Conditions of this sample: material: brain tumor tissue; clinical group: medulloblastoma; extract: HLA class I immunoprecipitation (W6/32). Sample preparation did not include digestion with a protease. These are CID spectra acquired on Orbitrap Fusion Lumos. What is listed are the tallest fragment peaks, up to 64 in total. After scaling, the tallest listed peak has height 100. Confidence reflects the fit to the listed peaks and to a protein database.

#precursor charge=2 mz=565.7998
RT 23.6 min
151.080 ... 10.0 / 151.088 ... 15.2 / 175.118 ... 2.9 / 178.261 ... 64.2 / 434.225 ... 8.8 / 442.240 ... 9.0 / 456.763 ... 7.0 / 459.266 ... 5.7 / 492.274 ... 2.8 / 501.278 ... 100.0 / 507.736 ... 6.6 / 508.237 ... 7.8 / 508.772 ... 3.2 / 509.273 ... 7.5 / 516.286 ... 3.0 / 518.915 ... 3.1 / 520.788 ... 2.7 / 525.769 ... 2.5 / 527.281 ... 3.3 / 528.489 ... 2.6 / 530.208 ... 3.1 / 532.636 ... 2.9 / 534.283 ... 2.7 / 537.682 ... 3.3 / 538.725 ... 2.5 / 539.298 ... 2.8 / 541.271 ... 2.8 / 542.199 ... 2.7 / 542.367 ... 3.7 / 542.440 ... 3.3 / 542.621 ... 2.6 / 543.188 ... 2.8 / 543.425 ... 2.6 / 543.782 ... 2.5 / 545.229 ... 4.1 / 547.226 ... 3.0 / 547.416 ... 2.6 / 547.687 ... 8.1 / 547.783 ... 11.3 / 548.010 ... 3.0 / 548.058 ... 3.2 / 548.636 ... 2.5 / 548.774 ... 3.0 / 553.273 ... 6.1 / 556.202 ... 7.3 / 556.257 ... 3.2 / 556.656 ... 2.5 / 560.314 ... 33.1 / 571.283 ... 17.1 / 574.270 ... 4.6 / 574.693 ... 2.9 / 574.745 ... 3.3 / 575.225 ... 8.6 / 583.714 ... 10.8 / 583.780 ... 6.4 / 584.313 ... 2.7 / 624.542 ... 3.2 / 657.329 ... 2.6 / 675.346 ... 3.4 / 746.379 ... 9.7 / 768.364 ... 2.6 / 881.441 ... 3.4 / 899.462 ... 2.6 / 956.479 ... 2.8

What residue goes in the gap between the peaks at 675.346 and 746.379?
The residue matching the gap of 71.033 is alanine (A), residue mass 71.037.

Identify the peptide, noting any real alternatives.
1) EVRADTGGLGR: very high

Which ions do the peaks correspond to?
m/z 175.12: y1
m/z 442.24: y5-17
m/z 459.27: y5
m/z 492.27: y10-18(2+)
m/z 501.28: y10(2+)
m/z 553.27: b5-18
m/z 560.31: y6
m/z 571.28: b5
m/z 657.33: y7-18
m/z 675.35: y7
m/z 746.38: y8
m/z 768.36: b8-18
m/z 881.44: b9-18
m/z 899.46: b9
m/z 956.48: b10

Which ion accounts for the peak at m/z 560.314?
m/z 560.314: y6, the last 6 residues (TGGLGR), charge 1+.